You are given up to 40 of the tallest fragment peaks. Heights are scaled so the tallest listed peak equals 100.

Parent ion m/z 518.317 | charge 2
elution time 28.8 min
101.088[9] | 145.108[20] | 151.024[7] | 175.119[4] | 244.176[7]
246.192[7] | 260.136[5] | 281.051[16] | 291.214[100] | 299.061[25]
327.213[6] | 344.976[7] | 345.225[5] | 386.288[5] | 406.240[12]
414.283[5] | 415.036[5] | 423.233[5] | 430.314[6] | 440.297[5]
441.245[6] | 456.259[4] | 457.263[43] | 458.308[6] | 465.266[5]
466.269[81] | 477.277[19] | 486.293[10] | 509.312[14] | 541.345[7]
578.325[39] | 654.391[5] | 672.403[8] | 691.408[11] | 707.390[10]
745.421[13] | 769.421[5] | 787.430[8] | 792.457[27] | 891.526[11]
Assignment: (itraq4)-VTITADK(itraq4), about even; or (itraq4)-VTLTADK(itraq4), about even
Marked peaks for the first candidate:
101.088[9] <?> | 145.108[20] <tag ion> | 151.024[7] <?> | 175.119[4] <?> | 244.176[7] <b1>
246.192[7] <?> | 260.136[5] <?> | 281.051[16] <?> | 291.214[100] <y1> | 299.061[25] <?>
327.213[6] <b2-H2O> | 344.976[7] <?> | 345.225[5] <b2> | 386.288[5] <?> | 406.240[12] <y2>
414.283[5] <?> | 415.036[5] <?> | 423.233[5] <?> | 430.314[6] <a3> | 440.297[5] <b3-H2O>
441.245[6] <?> | 456.259[4] <?> | 457.263[43] <?> | 458.308[6] <b3> | 465.266[5] <?>
466.269[81] <?> | 477.277[19] <y3> | 486.293[10] <?> | 509.312[14] <precursor-H2O^2+> | 541.345[7] <b4-H2O>
578.325[39] <y4> | 654.391[5] <?> | 672.403[8] <?> | 691.408[11] <y5> | 707.390[10] <?>
745.421[13] <b6> | 769.421[5] <?> | 787.430[8] <?> | 792.457[27] <y6> | 891.526[11] <?>

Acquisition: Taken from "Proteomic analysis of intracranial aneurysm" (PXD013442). The sample analysed here came from Homo sapiens. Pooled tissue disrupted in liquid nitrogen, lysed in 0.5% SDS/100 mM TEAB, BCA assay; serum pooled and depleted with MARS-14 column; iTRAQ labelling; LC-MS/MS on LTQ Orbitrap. Experimental condition: material: brain vessel tissue; groups in itraq mix: control and three intracranial aneurysm subgroups (pooled). The proteins had been digested by trypsin. Acquisition details: instrument LTQ Orbitrap, fragmentation HCD.